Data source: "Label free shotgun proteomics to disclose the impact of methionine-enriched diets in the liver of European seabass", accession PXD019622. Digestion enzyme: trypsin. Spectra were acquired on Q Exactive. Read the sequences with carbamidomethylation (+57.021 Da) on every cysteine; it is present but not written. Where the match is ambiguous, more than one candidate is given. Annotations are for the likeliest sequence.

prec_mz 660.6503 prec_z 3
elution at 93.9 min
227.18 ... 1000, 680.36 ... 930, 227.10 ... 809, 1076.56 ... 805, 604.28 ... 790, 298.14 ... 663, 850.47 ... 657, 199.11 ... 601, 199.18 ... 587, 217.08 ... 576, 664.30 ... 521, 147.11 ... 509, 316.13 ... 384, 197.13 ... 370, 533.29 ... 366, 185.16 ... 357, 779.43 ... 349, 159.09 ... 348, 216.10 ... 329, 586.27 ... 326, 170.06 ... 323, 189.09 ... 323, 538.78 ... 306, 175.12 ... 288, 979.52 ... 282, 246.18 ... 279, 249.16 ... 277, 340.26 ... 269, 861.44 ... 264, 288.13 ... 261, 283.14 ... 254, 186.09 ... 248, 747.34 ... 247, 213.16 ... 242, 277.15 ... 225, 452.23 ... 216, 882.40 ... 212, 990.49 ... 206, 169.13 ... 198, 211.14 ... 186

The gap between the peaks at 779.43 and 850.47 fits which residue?
Spacing 71.04 -> alanine (A), residue mass 71.04.

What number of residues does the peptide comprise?
19 residues.

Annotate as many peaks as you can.
147.11 [y1] | 246.18 [y2] | 533.29 [y5] | 680.36 [y6] | 779.43 [y7] | 850.47 [y8] | 979.52 [y9] | 1076.56 [y10] | 538.78 [y10++] | 186.09 [b2] | 298.14 [internal APE]

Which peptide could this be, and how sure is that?
ANCIDSTAAPEAVFASEVK (prob. 99%)

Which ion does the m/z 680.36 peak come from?
m/z 680.36 is assigned as y6, that is, the last 6 residues (FASEVK), charge 1+.

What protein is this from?
rRNA 2'-O-methyltransferase fibrillarin (A0A8P4K576), residues 263 to 281; it is shared, with other genes numbering 1.